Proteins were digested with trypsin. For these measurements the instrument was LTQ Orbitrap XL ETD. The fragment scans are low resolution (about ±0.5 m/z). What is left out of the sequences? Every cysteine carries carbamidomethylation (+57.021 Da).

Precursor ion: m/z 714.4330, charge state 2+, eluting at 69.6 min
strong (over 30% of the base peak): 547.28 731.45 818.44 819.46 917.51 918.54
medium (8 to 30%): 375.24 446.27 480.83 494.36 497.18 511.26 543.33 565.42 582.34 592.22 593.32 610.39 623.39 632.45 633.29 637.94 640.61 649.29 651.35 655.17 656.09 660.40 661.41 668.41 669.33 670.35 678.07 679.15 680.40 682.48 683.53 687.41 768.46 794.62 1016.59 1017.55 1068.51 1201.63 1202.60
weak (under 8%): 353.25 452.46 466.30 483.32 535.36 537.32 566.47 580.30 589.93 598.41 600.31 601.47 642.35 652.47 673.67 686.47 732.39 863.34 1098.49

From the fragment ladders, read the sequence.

Precursor m/z = 714.4330, charge = 2+, neutral mass = 1426.851 Da.

The y series goes from the C-terminus, and its starting value is water plus a proton (19.018):
y 375.24: +356.22 = a stretch of undetermined residues
y 446.27: +71.03 = A
y 547.28: +101.01 = T
y 660.40: +113.12 = L/I
y 731.45: +71.05 = A
y 818.44: +86.99 = S
y 917.51: +99.07 = V
y 1016.59: +99.08 = V
y 1201.63: +185.04 = a gap that may be A + N, or G + K/Q (this step gives no order)
Difference between MH+ and the last y ion: 226.23 = a gap that may be E + P, or L/I + L/I (this step gives no order)

b ions: N-terminus first, starting mass one proton (1.007):
b 511.26: +510.25 = a stretch of undetermined residues
b 610.39: +99.13 = V
b 768.46: +158.07 = a gap that may be A + S, or G + T (this step gives no order)

Combined: (226.23 Da)(185.04 Da)VVSALTA(356.22 Da). These steps give only the mass of each gap. L is written for L/I.

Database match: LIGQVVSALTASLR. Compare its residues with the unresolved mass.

226.23: LI, 226.168 by calculation
185.04: GQ, 185.080 by calculation
356.22: SLR, 356.217 by calculation
Whole peptide: calculated 1426.851 Da, measured 1426.851.

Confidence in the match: firm
Fragment ions: 375.24 -> y3, 446.27 -> y4, 483.32 -> a5, 494.36 -> b5-NH3, 511.26 -> b5, 547.28 -> y5, 582.34 -> a6, 593.32 -> b6-NH3, 610.39 -> b6, 642.35 -> y6-H2O, 660.40 -> y6, 661.41 -> y6+i, 680.40 -> b7-NH3, 731.45 -> y7, 732.39 -> y7+i, 768.46 -> b8, 818.44 -> y8, 819.46 -> y8+i, 917.51 -> y9, 918.54 -> y9+i, 1016.59 -> y10, 1017.55 -> y10+i, 1201.63 -> y12, 1202.60 -> y12+i